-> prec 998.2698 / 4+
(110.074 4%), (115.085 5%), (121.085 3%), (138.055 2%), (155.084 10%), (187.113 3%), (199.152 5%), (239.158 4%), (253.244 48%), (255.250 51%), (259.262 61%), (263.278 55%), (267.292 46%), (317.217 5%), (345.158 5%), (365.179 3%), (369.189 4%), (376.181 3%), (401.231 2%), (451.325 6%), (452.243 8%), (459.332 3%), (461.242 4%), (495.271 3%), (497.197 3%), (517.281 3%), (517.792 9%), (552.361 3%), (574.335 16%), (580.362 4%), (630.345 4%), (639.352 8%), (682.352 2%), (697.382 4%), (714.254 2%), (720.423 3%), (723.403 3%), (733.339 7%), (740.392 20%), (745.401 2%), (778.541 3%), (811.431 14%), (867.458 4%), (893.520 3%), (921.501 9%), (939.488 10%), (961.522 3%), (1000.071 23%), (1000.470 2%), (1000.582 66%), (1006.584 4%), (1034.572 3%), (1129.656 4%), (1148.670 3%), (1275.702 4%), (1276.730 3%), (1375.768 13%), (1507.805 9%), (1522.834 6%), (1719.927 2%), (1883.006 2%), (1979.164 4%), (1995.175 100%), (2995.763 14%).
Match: (+304.21)-TATAASNLIEVFVDGQSVM(+15.99)VEPGTTVLQAC(+57.02)EK(+304.21) 85%; or (+304.21)-TATAASNLIEVFVDGQSVMVEP(+15.99)GTTVLQAC(+57.02)EK(+304.21) 5%
Modifications: a TMTpro tag on the N-terminus, oxidation on M19, carbamidomethylation on C30 and a TMTpro tag on K32; Elemental formula: C160[13C]14H287N39[15N]4O58S2; Monoisotopic mass: 3989.0623 Da; Mass error: -3.0 ppm; Matched intensity: 17%; Protein: NADH-ubiquinone oxidoreductase 75 kDa subunit, mitochondrial (Ndufs1, G3HDL7); Position in protein: 24-55; Taxon: Cricetulus griseus; Residues whose order the peaks leave open: T1-A5, S6-N7, I9-E10, V13-E21, P22-L27
Ion assignments under the best match:
(110.074 4%) "unknown", (115.085 5%) "unknown", (121.085 3%) "unknown", (138.055 2%) "unknown", (155.084 10%) "unknown", (187.113 3%) "unknown", (199.152 5%) "unknown", (239.158 4%) "unknown", (253.244 48%) "unknown", (255.250 51%) "unknown", (259.262 61%) "unknown", (263.278 55%) "unknown", (267.292 46%) "unknown", (317.217 5%) "unknown", (345.158 5%) "unknown", (365.179 3%) "unknown", (369.189 4%) "unknown", (376.181 3%) "unknown", (401.231 2%) "unknown", (451.325 6%) "y1", (452.243 8%) "unknown", (459.332 3%) "unknown", (461.242 4%) "y5-18^2+", (495.271 3%) "unknown", (497.197 3%) "unknown", (517.281 3%) "unknown", (517.792 9%) "y6-18^2+", (552.361 3%) "unknown", (574.335 16%) "unknown", (580.362 4%) "y2", (630.345 4%) "unknown", (639.352 8%) "unknown", (682.352 2%) "unknown", (697.382 4%) "y10-17^2+", (714.254 2%) "unknown", (720.423 3%) "b5", (723.403 3%) "unknown", (733.339 7%) "unknown", (740.392 20%) "y3", (745.401 2%) "y11-18^2+", (778.541 3%) "unknown", (811.431 14%) "y4", (867.458 4%) "unknown", (893.520 3%) "unknown", (921.501 9%) "b7", (939.488 10%) "y5", (961.522 3%) "unknown", (1000.071 23%) "unknown", (1000.470 2%) "unknown", (1000.582 66%) "unknown", (1006.584 4%) "a8", (1034.572 3%) "b8", (1129.656 4%) "b9-18", (1148.670 3%) "unknown", (1275.702 4%) "unknown", (1276.730 3%) "b10", (1375.768 13%) "b11", (1507.805 9%) "y11", (1522.834 6%) "b12", (1719.927 2%) "b14-17", (1883.006 2%) "unknown", (1979.164 4%) "unknown", (1995.175 100%) "unknown", (2995.763 14%) "unknown".

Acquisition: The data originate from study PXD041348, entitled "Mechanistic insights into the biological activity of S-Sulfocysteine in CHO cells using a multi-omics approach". Sample species: Cricetulus griseus. Sample conditions: run type: fraction series; strain: CHO-K1 GS; material: cells; extract: tryptic peptides, high pH reversed-phase fraction; fraction: fraction 3. The digest was prepared with trypsin. The mass spectrometer used for acquisition was timsTOF Pro.